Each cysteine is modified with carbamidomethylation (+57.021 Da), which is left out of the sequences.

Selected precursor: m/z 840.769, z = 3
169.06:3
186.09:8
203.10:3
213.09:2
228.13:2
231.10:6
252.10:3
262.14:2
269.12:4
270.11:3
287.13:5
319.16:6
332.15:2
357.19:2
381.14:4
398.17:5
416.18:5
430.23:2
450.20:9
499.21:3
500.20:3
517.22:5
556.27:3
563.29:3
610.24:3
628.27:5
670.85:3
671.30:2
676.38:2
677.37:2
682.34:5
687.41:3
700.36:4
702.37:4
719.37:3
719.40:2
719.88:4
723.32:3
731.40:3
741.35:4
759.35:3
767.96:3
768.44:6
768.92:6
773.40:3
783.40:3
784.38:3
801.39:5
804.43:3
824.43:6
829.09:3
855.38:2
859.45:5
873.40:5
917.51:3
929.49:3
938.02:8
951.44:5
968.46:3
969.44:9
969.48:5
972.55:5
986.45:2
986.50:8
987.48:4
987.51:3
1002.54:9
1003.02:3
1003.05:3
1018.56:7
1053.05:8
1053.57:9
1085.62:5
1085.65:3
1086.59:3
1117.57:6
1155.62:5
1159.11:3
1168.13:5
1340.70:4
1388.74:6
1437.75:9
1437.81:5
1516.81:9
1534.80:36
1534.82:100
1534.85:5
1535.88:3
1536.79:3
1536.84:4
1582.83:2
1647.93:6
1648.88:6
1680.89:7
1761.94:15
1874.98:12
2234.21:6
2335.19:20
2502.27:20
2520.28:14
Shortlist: {"GQTETELNLPPGQHTLQLLMGDK": 0.80, "GQTETEINLPPGQHTLQLLMGDK": 0.15}
Neutral mass: 2519.285 Da
Identified fragments for the leading candidate: b2-NH3 = 169.06 | b2 = 186.09 | internal TE-CO = 203.10 | internal TE-H2O = 213.09 | internal TE = 231.10 | y2 = 262.14 | b3-NH3 = 270.11 | b3 = 287.13 | y3 = 319.16 | internal TET = 332.15 | b4-H2O = 398.17 | b4 = 416.18 | y4 = 450.20 | b5-H2O = 499.21 | b5-NH3 = 500.20 | b5 = 517.22 | y5 = 563.29 | b6-H2O = 628.27 | y12^2 = 670.85 | y6 = 676.38 | b7-H2O = 741.35 | b7 = 759.35 | y7 = 804.43 | b8-H2O = 855.38 | b8 = 873.40 | y8 = 917.51 | y17-NH3^2 = 929.49 | y17^2 = 938.02 | b9-H2O = 968.46 | b9-NH3 = 969.44 | b9 = 986.50 | y18^2 = 1002.54 | y9 = 1018.56 | y19^2 = 1053.05 | y20^2 = 1117.57 | y10 = 1155.62 | y21-H2O^2 = 1159.11 | y12 = 1340.70 | y13 = 1437.75 | y14-H2O = 1516.81 | y14 = 1534.80 | y16 = 1761.94 | y17 = 1874.98 | y21 = 2335.19 | parent = 2520.28

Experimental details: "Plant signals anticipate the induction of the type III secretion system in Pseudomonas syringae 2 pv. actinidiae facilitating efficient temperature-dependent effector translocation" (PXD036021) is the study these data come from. The sample was taken from Pseudomonas syringae. Culture supernatants concentrated (3 kDa), acetone precipitated, solubilized in urea/thiourea/CHAPS, trypsin digested; micro-LC C18, TripleTOF 5600+, DDA and DIA (SWATH) label-free. The proteins were cleaved with trypsin. MS used: TripleTOF 5600.